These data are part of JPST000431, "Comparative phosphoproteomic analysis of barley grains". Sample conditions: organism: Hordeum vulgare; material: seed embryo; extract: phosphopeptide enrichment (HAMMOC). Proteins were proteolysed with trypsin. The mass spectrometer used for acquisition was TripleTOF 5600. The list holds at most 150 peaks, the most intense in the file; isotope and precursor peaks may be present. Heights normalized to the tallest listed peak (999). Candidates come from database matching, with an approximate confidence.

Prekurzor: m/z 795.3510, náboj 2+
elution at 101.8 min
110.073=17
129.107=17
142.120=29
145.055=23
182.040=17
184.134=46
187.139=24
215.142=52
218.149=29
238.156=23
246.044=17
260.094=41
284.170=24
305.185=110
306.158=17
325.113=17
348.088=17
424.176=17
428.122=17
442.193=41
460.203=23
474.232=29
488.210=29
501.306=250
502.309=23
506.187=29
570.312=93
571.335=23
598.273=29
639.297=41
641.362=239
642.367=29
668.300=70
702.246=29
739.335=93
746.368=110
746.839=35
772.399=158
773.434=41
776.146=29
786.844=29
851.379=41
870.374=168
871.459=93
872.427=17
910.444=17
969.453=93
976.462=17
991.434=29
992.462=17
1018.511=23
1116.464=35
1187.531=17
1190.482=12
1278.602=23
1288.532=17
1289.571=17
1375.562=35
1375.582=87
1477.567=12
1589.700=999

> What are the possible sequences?
ITSGDM(ox)VMAS(ph)PVSAK
Est. probability: 99%

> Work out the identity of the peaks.
b2 215.14, y2 218.15, y3 305.19, y5 501.31, y5 iso1 502.31, y13-H3PO4^2 639.30, y7-H3PO4 641.36, y7-H3PO4 iso1 642.37, y6 668.30, y7 739.34, precursor-H3PO4^2 746.37, y8-H3PO4 772.40, precursor-NH3^2 786.84, b8 851.38, y8 870.37, y9-H3PO4 871.46, y9 969.45, b10-H3PO4 991.43, y10-H3PO4 1018.51, y10 1116.46, b12-H3PO4 1187.53, y12 1288.53, y13 1375.56, precursor 1589.70

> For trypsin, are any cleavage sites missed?
No.

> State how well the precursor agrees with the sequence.
By calculation the m/z is 795.3512, which means an error of -0.2 ppm.

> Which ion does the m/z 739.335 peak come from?
It is y7 at m/z 739.335: the last 7 residues (ASPVSAK), charge 1+.